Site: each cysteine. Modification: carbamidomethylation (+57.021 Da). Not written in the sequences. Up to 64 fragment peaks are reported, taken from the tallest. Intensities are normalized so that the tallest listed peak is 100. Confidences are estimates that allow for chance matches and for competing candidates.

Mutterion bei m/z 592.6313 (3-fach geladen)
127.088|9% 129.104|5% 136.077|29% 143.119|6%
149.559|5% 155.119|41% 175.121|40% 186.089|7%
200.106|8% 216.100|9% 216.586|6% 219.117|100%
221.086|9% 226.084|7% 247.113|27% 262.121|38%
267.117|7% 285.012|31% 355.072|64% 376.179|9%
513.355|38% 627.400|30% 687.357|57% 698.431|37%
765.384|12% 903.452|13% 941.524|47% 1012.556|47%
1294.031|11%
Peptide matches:
1. M[Oxidation]VSSQNTANEANPLKR | 90%
Modifications: oxidation on M1
Chemical formula: C71H122N24O27S
Calculated mass: 1774.8632 Da
Precursor mass error: +5.0 ppm
Share of listed intensity explained: 53%
Cleavages seen: 7 of 15
Protein match: Transcription initiation factor TFIID subunit 9B (TAF9B, Q9HBM6)
Location: 225-240
Taxon: Homo sapiens
Specificity: one end was not made by the enzyme
Residues the ladder does not order: M1-V2, S3-T7, N9-E10, P13-K15
Ions assigned: 175.121 [y1], 513.355 [y4], 627.400 [y5], 698.431 [y6], 941.524 [y8], 1012.556 [y9], 765.384 [y14++], 247.113 [b2], 219.117 [a2], 186.089 [internal AN], 216.100 [internal SQ]

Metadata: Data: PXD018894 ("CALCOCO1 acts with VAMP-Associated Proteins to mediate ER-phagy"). The sample was taken from Homo sapiens. Sample details: strain: Flp-In T-REx HEK293; material: cell lysate; genotype: stable expression of EGFP-CALCOCO1; treatment: bait: EGFP-CALCOCO1; extract: GFP immunoprecipitate. The digest was prepared with trypsin. Instrument = Q Exactive; fragmentation = HCD.